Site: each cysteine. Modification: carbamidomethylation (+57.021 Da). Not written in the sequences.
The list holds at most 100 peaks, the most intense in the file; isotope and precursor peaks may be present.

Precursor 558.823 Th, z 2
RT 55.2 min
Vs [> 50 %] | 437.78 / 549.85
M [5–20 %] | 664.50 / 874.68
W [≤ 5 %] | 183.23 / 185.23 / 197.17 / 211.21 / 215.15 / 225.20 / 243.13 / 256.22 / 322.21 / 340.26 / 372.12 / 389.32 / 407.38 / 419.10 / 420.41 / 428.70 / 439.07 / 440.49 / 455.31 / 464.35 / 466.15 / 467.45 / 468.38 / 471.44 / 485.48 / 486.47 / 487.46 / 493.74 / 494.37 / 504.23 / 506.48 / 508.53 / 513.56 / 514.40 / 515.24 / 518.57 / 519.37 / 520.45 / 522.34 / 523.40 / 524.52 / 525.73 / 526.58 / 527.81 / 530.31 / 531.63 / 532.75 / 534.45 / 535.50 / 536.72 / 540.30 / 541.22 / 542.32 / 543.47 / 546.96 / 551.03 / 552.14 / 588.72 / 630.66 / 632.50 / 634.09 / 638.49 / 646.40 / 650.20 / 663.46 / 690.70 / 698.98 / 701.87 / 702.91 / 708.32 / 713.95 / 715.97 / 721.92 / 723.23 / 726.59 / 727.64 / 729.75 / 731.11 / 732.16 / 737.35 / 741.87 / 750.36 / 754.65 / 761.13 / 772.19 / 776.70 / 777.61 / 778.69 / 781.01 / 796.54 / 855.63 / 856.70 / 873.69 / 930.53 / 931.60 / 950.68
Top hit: ELPIEDVK[Label:13C(6)15N(2)]R[Label:13C(6)15N(4)]
Confidence in the match: 0.99
Molecular formula: C36[13C]12H83N7[15N]6O16 | Calculated mass: 1115.6305 Da | Intensity explained: 72% | Protein match: FeS assembly protein SufD (sufD, A0A0H3KFA1) | Taxon: Staphylococcus aureus | Order not shown by the fragments: D6-R9
Peak labels:
- y4+, 535.50
- y5+, 664.50
- y6+, 777.61
- y7+, 874.68
- y7++, 437.78
- y8++, 494.37
- b3+, 340.26
- a2+, 215.15
- precursor-H2O++, 549.85
- y6+ iso1, 778.69

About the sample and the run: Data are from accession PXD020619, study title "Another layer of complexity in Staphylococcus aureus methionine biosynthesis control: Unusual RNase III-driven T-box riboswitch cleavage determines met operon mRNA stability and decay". Sample from Staphylococcus aureus subsp. aureus str. Newman. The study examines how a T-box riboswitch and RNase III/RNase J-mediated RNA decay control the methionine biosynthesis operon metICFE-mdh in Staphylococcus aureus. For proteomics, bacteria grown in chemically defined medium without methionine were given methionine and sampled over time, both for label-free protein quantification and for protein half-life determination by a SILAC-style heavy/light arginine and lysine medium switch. Protease used: trypsin. The fragmentation method was CID. Fragment masses are of low resolution, good to about 0.5 m/z.